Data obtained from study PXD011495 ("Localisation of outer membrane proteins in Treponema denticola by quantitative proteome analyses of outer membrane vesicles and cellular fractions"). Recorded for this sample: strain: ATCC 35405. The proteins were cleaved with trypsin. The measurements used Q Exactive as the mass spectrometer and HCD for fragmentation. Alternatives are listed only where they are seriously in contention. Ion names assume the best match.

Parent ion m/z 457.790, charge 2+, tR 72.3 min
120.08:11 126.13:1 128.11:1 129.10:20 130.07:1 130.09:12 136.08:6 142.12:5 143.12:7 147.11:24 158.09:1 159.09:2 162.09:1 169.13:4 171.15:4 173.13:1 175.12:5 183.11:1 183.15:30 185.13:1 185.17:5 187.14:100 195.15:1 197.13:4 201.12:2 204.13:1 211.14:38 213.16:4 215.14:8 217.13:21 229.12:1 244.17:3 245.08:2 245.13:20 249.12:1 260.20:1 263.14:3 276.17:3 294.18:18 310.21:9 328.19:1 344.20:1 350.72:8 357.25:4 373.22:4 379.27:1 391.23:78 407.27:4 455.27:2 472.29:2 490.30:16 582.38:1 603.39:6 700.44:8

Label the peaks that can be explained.
m/z 147.11: y1 +K
m/z 294.18: y2 +F
m/z 391.23: y3 +P
m/z 490.30: y4 +V
m/z 603.39: y5 +L
m/z 700.44: y6 +P
m/z 350.72: y6 2+
m/z 407.27: y7 2+ +L
m/z 215.14: b2 +TL
m/z 129.10: y1-H2O
m/z 130.09: y1-NH3
m/z 276.17: y2-H2O
m/z 373.22: y3-H2O
m/z 472.29: y4-H2O
m/z 197.13: b2-H2O
m/z 187.14: a2
m/z 183.15: internal LP-CO
m/z 185.17: internal LV-CO
m/z 211.14: internal LP
m/z 213.16: internal LV
m/z 217.13: internal PF-CO
m/z 245.13: internal PF
m/z 310.21: internal PLV
m/z 344.20: internal VPF
m/z 120.08: Imm-F

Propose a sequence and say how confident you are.
TLPLVPFK
Conf.: 0.99
Runners-up: nothing close

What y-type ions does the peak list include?
y1, y2, y3, y4, y5, y6 and y7.

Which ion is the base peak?
The ion observed at m/z 187.14 is a2. It represents the first 2 residues (TL), charge 1+, minus CO.